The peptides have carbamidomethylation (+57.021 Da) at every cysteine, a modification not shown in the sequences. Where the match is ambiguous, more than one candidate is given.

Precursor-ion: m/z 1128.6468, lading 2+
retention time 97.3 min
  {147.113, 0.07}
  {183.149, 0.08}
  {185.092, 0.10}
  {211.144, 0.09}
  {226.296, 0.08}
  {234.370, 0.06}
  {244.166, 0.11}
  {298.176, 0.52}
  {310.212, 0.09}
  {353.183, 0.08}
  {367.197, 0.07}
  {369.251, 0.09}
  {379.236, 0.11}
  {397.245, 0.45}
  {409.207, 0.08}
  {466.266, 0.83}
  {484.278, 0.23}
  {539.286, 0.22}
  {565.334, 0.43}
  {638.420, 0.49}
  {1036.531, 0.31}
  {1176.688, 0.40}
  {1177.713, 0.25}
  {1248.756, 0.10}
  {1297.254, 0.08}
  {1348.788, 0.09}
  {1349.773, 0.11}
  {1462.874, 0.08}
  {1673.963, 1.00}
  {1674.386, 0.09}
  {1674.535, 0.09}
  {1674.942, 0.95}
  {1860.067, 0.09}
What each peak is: y1 = 147.113, int(PI-CO) = 183.149, b2 = 185.092, int(PI) = 211.144, y2 = 244.166, b3 = 298.176, int(PIV) = 310.212, a4 = 369.251, b4-H2O = 379.236, b4 = 397.245, b5-H2O = 466.266, b5 = 484.278, int(PVENV) = 539.286, b6-H2O = 565.334, y6 = 638.420, y11 = 1176.688, y13 = 1348.788, y16 = 1673.963, y18 = 1860.067
Suggested sequence: SPIVSVPDITAPVENVPAILPK (90%)
Modifications: none; Theoretical neutral mass: 2255.2777 Da; Precursor mass error: +0.6 ppm; Bonds covered: 10 of 21; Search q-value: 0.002; Measured neutral mass: 2255.279 Da; Peptide ends: one end was not made by the enzyme

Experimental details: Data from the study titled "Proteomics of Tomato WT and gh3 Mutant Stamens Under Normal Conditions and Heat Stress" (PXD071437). Species: Solanum lycopersicum. The sample: strain: Micro-Tom; material: stamens from 10 mm floral buds. The proteins were cleaved with trypsin. For these measurements the instrument was Q Exactive.